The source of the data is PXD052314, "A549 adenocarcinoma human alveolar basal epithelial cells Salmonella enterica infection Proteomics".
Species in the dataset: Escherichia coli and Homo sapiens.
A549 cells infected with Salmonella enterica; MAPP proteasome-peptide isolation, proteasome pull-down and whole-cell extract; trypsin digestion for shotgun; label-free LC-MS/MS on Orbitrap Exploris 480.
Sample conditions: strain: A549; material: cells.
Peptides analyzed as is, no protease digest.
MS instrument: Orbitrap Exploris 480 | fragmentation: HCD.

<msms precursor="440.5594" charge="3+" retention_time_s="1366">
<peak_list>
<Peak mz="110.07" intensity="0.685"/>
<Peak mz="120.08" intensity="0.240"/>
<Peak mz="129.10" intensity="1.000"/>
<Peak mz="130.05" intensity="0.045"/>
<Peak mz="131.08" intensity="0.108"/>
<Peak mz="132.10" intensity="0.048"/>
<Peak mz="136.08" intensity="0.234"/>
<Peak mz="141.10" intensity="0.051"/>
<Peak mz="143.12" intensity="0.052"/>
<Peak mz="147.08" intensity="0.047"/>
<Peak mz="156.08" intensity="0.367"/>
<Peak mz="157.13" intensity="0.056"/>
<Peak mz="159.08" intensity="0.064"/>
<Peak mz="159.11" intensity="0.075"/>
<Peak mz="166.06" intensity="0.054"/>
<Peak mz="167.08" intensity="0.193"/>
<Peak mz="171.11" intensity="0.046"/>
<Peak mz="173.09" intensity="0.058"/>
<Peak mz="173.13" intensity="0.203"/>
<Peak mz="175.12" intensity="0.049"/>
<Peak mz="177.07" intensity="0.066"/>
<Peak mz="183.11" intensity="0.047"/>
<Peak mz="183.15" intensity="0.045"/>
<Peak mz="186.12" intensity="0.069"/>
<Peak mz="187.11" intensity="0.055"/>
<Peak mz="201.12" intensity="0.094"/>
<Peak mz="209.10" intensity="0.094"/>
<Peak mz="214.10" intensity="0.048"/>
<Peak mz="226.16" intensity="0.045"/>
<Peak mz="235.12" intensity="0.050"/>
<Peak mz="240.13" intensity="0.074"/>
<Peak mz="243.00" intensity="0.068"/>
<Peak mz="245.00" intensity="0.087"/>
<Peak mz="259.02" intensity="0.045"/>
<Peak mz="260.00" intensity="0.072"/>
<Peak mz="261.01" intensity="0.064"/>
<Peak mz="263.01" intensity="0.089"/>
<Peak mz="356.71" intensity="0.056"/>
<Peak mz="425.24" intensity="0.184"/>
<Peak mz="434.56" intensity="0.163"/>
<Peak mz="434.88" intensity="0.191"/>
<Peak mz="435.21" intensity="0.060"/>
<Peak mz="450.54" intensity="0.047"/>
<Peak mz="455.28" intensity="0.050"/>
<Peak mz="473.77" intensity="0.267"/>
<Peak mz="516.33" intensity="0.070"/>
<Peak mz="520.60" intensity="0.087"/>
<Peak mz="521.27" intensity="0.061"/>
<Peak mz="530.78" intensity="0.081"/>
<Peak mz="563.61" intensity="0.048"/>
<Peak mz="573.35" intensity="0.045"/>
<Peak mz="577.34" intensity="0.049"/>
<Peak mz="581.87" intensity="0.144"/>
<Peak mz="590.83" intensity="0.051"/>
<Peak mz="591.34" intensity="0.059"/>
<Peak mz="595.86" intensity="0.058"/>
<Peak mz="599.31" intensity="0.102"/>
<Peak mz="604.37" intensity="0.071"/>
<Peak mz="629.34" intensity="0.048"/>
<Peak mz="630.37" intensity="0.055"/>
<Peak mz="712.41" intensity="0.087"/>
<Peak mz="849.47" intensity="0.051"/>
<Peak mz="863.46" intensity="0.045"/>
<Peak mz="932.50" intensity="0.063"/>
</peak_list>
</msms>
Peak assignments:
110.07 → immonium H
156.08 → y1
356.71 → y6++
425.24 → y7++
434.56 → precursor-H2O+++
434.88 → precursor-NH3+++
473.77 → y8++
530.78 → y9++
712.41 → y6
849.47 → y7
Top candidate: QMNPHIRVTSH
ID confidence: 99%
Elemental formula: C55H90N20O16S | Theoretical neutral mass: 1318.6564 Da | Bonds covered: 5 of 10 | Order not fixed by the main ion series: Q1-M2, I6-S10